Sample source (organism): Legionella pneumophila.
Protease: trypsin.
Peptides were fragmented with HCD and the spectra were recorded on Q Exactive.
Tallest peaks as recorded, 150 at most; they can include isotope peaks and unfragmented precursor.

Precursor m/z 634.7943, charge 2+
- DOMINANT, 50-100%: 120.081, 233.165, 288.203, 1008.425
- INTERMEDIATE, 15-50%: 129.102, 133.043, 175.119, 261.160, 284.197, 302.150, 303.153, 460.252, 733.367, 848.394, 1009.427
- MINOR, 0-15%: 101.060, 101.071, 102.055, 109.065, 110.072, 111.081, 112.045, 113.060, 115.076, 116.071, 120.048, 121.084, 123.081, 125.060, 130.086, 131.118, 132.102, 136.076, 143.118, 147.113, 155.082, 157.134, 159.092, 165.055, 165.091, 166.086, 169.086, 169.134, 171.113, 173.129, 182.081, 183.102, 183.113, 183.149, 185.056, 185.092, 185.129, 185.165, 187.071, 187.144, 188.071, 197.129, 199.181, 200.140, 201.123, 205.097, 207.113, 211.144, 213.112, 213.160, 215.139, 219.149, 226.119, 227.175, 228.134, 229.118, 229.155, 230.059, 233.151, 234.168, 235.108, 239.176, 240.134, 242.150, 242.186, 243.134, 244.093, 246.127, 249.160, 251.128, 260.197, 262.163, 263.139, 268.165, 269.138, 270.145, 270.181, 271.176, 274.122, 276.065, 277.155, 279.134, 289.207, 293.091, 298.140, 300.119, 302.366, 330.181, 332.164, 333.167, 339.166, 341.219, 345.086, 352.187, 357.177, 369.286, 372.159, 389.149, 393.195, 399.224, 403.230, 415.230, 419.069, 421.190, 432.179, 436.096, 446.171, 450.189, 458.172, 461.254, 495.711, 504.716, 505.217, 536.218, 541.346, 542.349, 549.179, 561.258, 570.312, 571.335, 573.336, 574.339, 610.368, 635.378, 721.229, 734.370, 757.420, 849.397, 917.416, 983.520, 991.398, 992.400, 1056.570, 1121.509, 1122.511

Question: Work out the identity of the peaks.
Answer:
- y1, 175.119
- y2, 288.203
- y3, 403.230
- y4, 460.252
- y5, 573.336
- y6, 733.367
- y7, 848.394
- y8, 1008.425
- y8++, 504.716
- y9, 1121.509
- y9++, 561.258
- b2, 261.160
- b3, 421.190
- b4, 536.218
- y2-NH3, 271.176
- y8-NH3, 991.398
- y8-H2O++, 495.711
- a2, 233.165
- a3, 393.195
- internal LG-CO, 143.118
- internal LG, 171.113
- internal DI-CO, 201.123
- internal DI, 229.118
- internal LC[Carbamidomethyl]-CO, 246.127
- internal LC[Carbamidomethyl], 274.122
- internal C[Carbamidomethyl]D, 276.065
- internal LC[Carbamidomethyl]D, 389.149
- internal LGDI, 399.224
- internal C[Carbamidomethyl]DC[Carbamidomethyl], 436.096
- internal DC[Carbamidomethyl]LG, 446.171
- internal LC[Carbamidomethyl]DC[Carbamidomethyl], 549.179
- immonium F, 120.081
- immonium C(cam), 133.043
- immonium F isotope, 121.084
- a2 isotope, 234.168
- b2 isotope, 262.163
- y2 isotope, 289.207
- y4 isotope, 461.254
- y8++ isotope, 505.217
- y5 isotope, 574.339
- y6 isotope, 734.370
- y7 isotope, 849.397
- y8-NH3 isotope, 992.400
- y8 isotope, 1009.427
- y9 isotope, 1122.511

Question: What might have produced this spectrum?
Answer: FLC[Carbamidomethyl]DC[Carbamidomethyl]LGDIR (confident, 99%)